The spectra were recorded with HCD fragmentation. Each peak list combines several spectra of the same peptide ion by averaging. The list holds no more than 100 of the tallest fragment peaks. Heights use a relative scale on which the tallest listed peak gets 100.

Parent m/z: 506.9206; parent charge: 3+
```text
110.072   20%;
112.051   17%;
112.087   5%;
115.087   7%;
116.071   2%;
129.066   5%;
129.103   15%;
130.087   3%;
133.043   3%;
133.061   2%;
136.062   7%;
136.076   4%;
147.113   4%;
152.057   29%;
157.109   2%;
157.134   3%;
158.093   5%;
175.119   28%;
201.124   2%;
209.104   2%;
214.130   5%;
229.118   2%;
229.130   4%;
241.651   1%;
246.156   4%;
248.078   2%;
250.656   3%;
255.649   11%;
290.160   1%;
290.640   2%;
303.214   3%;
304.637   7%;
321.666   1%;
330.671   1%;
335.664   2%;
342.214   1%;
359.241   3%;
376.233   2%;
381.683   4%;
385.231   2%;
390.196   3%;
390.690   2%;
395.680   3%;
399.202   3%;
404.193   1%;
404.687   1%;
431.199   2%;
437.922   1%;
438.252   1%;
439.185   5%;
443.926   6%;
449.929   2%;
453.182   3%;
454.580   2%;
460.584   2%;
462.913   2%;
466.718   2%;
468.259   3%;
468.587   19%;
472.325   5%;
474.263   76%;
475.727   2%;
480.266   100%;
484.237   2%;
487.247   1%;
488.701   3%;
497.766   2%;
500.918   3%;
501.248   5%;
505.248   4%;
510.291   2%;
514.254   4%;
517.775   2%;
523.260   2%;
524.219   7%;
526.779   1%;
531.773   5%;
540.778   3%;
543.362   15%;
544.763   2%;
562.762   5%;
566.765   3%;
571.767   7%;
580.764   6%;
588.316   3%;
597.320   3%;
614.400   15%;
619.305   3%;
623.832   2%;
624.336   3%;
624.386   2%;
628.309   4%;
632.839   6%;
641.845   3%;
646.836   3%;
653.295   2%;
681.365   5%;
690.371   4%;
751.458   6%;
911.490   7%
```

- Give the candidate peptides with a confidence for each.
  #1 RGGRT(ph)C(cam)HAAIIAR - 0.99

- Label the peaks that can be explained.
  [(110.072, "immonium H"), (112.087, "immonium R-NH3"), (133.043, "immonium C(cam)"), (157.109, "y1-H2O"), (158.093, "y1-NH3"), (175.119, "y1"), (209.104, "int. HA"), (214.130, "b2"), (229.130, "y2-NH3"), (246.156, "y2"), (255.649, "b5-H3PO4++"), (304.637, "b5++"), (335.664, "b6-H3PO4++"), (342.214, "y3-NH3"), (359.241, "y3"), (376.233, "y7++"), (404.193, "b7-H3PO4++"), (453.182, "b7++"), (472.325, "y4"), (474.263, "precursor-H3PO4+++"), (488.701, "b8++"), (497.766, "y9-H3PO4++"), (500.918, "precursor-H2O+++"), (501.248, "precursor-NH3+++"), (510.291, "b5-H3PO4"), (524.219, "b9++"), (531.773, "b10-H3PO4++"), (543.362, "y5"), (580.764, "b10++"), (588.316, "b11-H3PO4++"), (614.400, "y6"), (623.832, "b12-H3PO4++"), (624.336, "b12-H3PO4++ isotope"), (632.839, "y12-H3PO4++"), (751.458, "y7"), (911.490, "y8")]